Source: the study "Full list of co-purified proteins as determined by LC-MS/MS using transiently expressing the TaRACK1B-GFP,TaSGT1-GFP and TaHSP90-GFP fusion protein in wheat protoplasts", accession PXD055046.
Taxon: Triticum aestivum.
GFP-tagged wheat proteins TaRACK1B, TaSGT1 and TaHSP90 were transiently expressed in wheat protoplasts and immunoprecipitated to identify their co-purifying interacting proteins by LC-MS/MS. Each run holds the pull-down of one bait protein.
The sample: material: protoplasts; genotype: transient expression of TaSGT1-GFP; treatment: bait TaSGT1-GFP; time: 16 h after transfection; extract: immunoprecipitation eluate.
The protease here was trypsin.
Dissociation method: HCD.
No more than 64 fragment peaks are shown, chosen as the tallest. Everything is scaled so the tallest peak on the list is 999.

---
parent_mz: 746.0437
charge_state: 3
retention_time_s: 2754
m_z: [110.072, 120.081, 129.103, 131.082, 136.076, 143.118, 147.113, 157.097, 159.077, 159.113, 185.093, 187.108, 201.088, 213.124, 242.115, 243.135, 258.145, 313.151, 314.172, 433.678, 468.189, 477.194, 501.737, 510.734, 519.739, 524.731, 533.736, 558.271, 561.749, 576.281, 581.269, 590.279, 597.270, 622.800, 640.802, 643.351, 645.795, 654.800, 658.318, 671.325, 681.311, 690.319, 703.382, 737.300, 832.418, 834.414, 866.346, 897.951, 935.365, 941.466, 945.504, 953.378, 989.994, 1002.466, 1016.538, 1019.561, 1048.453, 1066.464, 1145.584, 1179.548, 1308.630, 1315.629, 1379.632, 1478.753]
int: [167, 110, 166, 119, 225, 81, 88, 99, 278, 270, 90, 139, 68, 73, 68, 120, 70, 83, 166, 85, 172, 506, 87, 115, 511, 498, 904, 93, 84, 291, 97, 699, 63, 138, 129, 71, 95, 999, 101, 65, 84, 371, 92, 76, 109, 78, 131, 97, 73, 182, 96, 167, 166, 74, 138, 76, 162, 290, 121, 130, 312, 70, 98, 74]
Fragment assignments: y1 +K (147.11); y6 (703.38); y7 +E (832.42); y8 +L (945.50); y9 +A (1016.54); y10 +E (1145.58); y13 +GIY (1478.75); y17^2 (897.95); y18^2 +S (941.47); y19^2 +P (989.99); b2 +SA (159.08); b3 +V (258.15); y1-H2O (129.10); a2 (131.08); int PSG (242.12); int PSGA (313.15); int EAL (314.17); Y immonium (136.08)
Putative IDs:
1. SAVPSGASTGIYEALELRDGDK, probability 99%
Modified residues: none
Chemical formula: C95H154N26O36
Precursor mass error: +3.3 ppm
Explained intensity: 20%
Stretches of unproven order: S1-A2, G6-T9, G10-Y12, L17-D21